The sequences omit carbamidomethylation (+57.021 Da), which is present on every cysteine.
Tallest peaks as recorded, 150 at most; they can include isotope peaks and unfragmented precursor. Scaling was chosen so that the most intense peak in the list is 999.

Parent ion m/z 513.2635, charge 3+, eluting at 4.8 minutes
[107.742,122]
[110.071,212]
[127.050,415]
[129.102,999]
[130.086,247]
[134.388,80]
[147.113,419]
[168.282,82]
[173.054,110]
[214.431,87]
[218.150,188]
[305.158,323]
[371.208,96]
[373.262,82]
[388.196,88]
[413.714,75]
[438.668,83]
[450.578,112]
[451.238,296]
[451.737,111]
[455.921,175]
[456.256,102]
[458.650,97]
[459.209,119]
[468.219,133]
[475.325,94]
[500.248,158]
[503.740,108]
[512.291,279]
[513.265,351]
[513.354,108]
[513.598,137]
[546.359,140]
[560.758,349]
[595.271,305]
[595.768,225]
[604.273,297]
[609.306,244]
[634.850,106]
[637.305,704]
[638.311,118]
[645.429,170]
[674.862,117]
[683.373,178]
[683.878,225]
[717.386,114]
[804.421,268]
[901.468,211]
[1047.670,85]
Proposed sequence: VRDEHPSNANSLAK, confident
PTMs: none
Theoretical neutral mass: 1536.7645 Da
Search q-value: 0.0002
Source protein: Nephrocystin 3-like N-terminal domain-containing protein (ASPBRDRAFT_211648, A0A1L9U3L0)
Residues: 536-549
Taxon: Aspergillus brasiliensis
Observed mass: 1536.769 Da
Order not shown by the fragments: V1-D3
Fragment assignments:
imm(H)	110.071
y1-H2O	129.102
y1-NH3	130.086
y1	147.113
y2	218.150
b3	371.208
y9++	451.238
y9++ 13C	451.737
b8-H2O++	459.209
b8++	468.219
b4	500.248
b9++	503.740
prec+++	513.265
prec+++ 13C	513.598
b10++	560.758
b11-H2O++	595.271
b11-H2O++ 13C	595.768
b11++	604.273
a5	609.306
b5	637.305
b5 13C	638.311
y7	717.386
y8	804.421
y9	901.468

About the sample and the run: organism=Aspergillus brasiliensis CBS 101740. Proteins briefly migrated in SDS-PAGE, excised as a single band, cysteines alkylated, trypsin digested; label-free LC-MS/MS on a Q Exactive HF. The sample: strain: CBS 101740; material: conidia; treatment: pulsed light; dose: 1.24 J/cm2. For digestion, trypsin was used. The instrument used was Q Exactive HF.